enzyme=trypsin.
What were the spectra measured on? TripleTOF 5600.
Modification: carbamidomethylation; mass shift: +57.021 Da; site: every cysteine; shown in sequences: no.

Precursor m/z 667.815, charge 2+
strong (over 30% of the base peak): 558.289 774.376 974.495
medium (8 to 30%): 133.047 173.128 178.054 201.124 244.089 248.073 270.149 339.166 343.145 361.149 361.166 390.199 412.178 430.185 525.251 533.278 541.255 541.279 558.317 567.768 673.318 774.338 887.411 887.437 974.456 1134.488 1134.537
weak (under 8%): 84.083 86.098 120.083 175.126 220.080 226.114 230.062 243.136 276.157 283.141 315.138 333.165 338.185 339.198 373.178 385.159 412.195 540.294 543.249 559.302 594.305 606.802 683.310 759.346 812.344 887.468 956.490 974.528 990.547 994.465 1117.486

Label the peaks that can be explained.
86.098,L/I immonium
173.128,a2
201.124,b2
230.062,int. CS-H2O
248.073,int. CS
276.157,y2
283.141,int. PAN
333.165,a3
343.145,b3-H2O
361.149,b3
373.178,y3-NH3
390.199,y3
541.255,y5-NH3
543.249,b5-H2O
558.289,y5
567.768,y10++
673.318,y6
759.346,b7-H2O
774.376,y7
887.437,y8
974.495,y9
1117.486,y10-NH3
1134.488,y10

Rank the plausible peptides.
SLCSITDPANEK (confidence 99%)